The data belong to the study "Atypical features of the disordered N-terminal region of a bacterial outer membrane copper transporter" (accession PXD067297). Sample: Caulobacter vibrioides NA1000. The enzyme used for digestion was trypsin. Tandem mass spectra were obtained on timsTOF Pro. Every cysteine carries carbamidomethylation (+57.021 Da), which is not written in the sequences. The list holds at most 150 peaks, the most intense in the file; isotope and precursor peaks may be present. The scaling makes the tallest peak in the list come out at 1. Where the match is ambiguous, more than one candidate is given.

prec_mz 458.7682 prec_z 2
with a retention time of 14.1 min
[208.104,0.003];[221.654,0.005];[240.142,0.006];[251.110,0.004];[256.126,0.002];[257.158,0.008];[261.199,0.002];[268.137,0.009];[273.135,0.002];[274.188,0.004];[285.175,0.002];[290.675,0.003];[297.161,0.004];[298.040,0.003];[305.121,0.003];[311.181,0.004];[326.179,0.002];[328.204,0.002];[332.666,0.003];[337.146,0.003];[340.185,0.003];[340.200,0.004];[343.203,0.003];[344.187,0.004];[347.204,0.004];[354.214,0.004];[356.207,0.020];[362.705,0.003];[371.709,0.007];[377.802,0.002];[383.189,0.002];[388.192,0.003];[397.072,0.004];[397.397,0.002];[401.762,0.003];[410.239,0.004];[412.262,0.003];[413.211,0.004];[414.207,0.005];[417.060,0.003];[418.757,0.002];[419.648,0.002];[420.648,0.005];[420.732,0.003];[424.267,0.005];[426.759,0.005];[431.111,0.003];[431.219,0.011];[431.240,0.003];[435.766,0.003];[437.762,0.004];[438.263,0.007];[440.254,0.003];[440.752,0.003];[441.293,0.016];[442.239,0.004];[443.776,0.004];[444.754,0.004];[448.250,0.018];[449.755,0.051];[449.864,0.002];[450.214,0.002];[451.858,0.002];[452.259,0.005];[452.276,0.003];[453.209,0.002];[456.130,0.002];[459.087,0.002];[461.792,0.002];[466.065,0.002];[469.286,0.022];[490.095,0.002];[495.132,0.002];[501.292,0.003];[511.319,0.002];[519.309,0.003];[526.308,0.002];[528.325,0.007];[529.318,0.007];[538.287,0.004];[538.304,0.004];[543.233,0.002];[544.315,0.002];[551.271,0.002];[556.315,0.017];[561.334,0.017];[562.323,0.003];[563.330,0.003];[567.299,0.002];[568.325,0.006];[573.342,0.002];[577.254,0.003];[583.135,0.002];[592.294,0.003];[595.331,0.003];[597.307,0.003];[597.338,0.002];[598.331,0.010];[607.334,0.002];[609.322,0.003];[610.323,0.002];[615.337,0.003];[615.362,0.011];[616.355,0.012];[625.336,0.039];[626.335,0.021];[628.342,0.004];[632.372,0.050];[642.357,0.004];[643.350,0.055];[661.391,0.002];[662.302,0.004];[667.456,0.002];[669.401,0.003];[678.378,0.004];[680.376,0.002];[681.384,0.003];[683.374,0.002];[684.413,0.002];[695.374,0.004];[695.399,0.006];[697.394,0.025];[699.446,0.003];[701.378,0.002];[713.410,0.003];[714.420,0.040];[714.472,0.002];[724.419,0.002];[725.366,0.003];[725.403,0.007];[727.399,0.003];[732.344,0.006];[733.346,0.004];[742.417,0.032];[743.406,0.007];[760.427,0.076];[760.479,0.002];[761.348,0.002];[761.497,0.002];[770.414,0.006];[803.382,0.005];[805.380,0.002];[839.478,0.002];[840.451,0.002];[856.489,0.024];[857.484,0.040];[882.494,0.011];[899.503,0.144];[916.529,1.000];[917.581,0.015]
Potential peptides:
#1 RQAISSVR (0.99)
Elemental formula: C37H69N15O12
Calculated monoisotopic mass: 915.5250 Da
Precursor mass error: -3.5 ppm
Matched intensity: 67%
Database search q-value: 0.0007
Protein: Large ribosomal subunit protein bL17 (rplQ, B8H4G0)
Residues: 64-71
Precursor neutral mass: 915.522 Da
Ions assigned: 916.529 = p, 760.427 = y7, 643.350 = b6, 632.372 = y6, 714.420 = a7, 625.336 = b6-H2O, 742.417 = b7, 469.286 = b4, 626.335 = b6-H2O 13C, 448.250 = y4, 556.315 = b5, 561.334 = y5, 441.293 = a4, 431.219 = y4-NH3, 268.137 = b2-NH3, 257.158 = y2-NH3, 743.406 = y7-NH3, 371.709 = b7²⁺, 528.325 = a5, 452.259 = b4-NH3, 538.304 = b5-H2O, 274.188 = y2, 615.337 = y6-NH3, 362.705 = b7-H2O²⁺, 328.204 = a3